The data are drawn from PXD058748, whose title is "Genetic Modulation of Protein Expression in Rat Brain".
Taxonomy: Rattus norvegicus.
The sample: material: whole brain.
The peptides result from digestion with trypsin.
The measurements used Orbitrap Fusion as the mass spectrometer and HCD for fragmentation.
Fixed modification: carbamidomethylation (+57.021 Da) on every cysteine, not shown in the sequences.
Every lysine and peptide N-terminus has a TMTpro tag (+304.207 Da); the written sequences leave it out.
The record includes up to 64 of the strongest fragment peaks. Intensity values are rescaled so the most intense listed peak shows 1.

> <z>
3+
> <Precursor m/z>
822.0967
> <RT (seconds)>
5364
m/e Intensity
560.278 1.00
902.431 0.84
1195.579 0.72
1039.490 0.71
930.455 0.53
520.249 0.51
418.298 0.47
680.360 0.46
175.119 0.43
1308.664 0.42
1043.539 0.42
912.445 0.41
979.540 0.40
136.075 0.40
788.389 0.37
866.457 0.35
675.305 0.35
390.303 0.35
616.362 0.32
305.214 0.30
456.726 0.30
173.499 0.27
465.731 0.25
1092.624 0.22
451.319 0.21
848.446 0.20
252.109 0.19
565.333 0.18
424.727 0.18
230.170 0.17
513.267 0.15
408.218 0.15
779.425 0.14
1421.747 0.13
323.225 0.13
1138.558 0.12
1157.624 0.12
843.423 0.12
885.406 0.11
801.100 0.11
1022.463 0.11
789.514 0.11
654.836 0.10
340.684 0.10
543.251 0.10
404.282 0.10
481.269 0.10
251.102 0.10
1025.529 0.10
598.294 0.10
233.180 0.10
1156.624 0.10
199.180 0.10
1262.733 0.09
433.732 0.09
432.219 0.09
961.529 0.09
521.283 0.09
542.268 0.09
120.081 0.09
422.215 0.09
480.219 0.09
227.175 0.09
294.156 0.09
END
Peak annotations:
y1+ +R	175.119
y3+ +QE	432.219
y4+ +Q	560.278
y5+ +D	675.305
y6+ +I	788.389
y7+ +N	902.431
y8+ +H	1039.490
y8++	520.249
y9+ +V	1138.558
y10+ +G	1195.579
y10++	598.294
y11+ +L	1308.664
y11++	654.836
y12+ +L	1421.747
b1+ +I	418.298
b2+ +M[Oxidation]	565.333
b3+ +D	680.360
b4+ +Y	843.423
b5+ +S	930.455
b6+ +L	1043.539
b7+ +L	1156.624
y4-H2O+	542.268
y4-NH3+	543.251
y7-NH3+	885.406
y8-NH3+	1022.463
b3-CH4SO+	616.362
b4-CH4SO+	779.425
b5-CH4SO+	866.457
b5-H2O+	912.445
b6-CH4SO+	979.540
b6-H2O+	1025.529
b7-CH4SO+	1092.624
b9-CH4SO+	1262.733
a1+	390.303
LL-CO internal	199.180
LL internal	227.175
YS internal	251.102
HN internal	252.109
GVH internal	294.156
HNID internal	480.219
imm(Y)	136.075
tag ion	305.214
b7+ 13C	1157.624
Ranked matches: {"IM[Oxidation]DYSLLLGVHNIDQQER": "confident, 99%"}
Mods: oxidation on M2 | Intensity explained: 80% | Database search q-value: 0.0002 | Organism: Rattus norvegicus | Residues the ladder does not order: Q16-E17